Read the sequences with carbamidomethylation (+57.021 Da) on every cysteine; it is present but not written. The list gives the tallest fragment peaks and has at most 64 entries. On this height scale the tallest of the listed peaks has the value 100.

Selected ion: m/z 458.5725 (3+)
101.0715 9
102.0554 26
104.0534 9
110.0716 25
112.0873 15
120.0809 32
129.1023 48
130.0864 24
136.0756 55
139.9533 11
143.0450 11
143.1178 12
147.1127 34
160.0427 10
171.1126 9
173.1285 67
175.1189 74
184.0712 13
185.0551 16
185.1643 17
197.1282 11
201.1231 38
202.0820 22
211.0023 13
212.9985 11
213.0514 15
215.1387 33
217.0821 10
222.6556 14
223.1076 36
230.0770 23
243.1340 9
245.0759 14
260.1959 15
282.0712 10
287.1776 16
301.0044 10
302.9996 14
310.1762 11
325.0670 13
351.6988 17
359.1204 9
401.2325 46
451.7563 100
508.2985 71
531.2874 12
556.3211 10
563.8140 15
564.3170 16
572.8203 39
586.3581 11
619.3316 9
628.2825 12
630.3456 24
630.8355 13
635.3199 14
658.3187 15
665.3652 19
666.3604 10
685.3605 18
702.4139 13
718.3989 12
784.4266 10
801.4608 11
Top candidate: NDELTVEELRR (confidence 0.99)
Mods: none | Calculated mass: 1372.6947 Da | Precursor error: +0.7 ppm | Backbone bonds with an ion: 8 of 10 | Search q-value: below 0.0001 | Source protein: anthranilate synthase (LOC100781618, K7MFE5) | Protein positions: 107-117
Peak assignments:
immonium E	102.0554
immonium R-NH3	112.0873
y1+	175.1189
a2+	202.0820
b2-NH3+	213.0514
y3++	222.6556
b2+	230.0770
y4++	287.1776
y5++	351.6988
b3+	359.1204
y6++	401.2325
y7++	451.7563
y8++	508.2985
y4-NH3+	556.3211
y9-H2O++	563.8140
y9-H2O++ iso1	564.3170
y9++	572.8203
y5-NH3+	685.3605
y6-NH3+	784.4266
y6+	801.4608

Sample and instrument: Taxonomy: Glycine max. The proteins had been digested by trypsin. Spectra were acquired on Q Exactive HF.